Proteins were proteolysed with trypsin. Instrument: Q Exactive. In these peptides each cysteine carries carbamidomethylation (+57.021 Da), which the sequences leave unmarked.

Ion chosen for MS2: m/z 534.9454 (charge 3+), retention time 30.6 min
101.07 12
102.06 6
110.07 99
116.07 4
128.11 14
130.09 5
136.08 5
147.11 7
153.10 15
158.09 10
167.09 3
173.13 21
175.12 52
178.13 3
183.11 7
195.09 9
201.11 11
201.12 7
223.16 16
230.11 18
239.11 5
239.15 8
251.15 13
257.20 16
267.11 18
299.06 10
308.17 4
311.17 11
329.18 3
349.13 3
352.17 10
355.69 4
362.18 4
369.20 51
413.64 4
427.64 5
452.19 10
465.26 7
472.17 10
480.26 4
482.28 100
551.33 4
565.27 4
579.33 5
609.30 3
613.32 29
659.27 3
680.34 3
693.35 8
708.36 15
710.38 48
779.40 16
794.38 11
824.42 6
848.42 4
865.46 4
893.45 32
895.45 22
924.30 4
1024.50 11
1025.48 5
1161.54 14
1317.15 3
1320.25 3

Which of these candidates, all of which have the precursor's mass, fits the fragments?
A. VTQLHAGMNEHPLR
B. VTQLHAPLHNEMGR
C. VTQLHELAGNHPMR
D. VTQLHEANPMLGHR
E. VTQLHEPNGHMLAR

VTQLHEANPMLGHR, listed as D. In terms of matched b and y ions, the counts are 6 for A, 6 for B, 8 for C, 15 for D and 8 for E.

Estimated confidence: almost certain
Matched peaks: 101.07: immonium Q; 102.06: immonium E; 110.07: immonium H; 158.09: y(1)-NH3+; 167.09: int GH-CO; 173.13: a(2)+; 175.12: y(1)+; 183.11: b(2)-H2O+; 195.09: int GH; 201.12: b(2)+; 223.16: int LH-CO; 230.11: int TQ; 239.11: int HE-CO; 251.15: int LH; 267.11: int HE; 308.17: int LGH; 311.17: b(3)-H2O+; 329.18: b(3)+; 352.17: y(3)-NH3+; 355.69: y(6)++; 369.20: y(3)+; 452.19: int HEAN; 465.26: y(4)-NH3+; 480.26: int TQLH; 482.28: y(4)+; 551.33: a(5)+; 579.33: b(5)+; 609.30: b(11)-NH3++; 613.32: y(5)+; 693.35: y(6)-NH3+; 708.36: b(6)+; 710.38: y(6)+; 779.40: b(7)+; 824.42: y(7)+; 865.46: a(8)+; 893.45: b(8)+; 895.45: y(8)+; 1024.50: y(9)+